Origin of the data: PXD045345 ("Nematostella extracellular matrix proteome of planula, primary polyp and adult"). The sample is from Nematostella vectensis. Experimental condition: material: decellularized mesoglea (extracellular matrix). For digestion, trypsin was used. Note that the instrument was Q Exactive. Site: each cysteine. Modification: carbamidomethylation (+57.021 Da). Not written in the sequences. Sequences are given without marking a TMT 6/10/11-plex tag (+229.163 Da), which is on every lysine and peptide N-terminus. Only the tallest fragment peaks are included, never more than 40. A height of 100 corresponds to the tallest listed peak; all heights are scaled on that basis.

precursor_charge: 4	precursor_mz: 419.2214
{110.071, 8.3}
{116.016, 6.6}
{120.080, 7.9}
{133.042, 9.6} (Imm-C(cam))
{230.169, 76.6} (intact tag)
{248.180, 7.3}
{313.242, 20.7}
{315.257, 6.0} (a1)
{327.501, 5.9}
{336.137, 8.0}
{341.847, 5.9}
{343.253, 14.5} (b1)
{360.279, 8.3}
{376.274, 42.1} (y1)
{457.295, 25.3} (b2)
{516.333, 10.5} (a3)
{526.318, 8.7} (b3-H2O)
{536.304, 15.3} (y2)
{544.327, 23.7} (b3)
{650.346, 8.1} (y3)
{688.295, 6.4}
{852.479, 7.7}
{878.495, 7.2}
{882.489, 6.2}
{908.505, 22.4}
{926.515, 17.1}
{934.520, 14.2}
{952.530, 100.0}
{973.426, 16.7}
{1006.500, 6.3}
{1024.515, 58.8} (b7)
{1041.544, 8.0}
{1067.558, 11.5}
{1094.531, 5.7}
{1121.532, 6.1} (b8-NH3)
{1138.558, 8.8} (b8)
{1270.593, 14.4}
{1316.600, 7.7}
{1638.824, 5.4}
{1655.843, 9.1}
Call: INSITLDNCK with a potassium ion in place of a proton (+37.956 Da); the site is not settled
Match confidence: 0.90
Other candidates: none in contention
From protein: Adenylyl cyclase-associated protein (NEMVEDRAFT_v1g161560, A7RQH5) | Species: Nematostella vectensis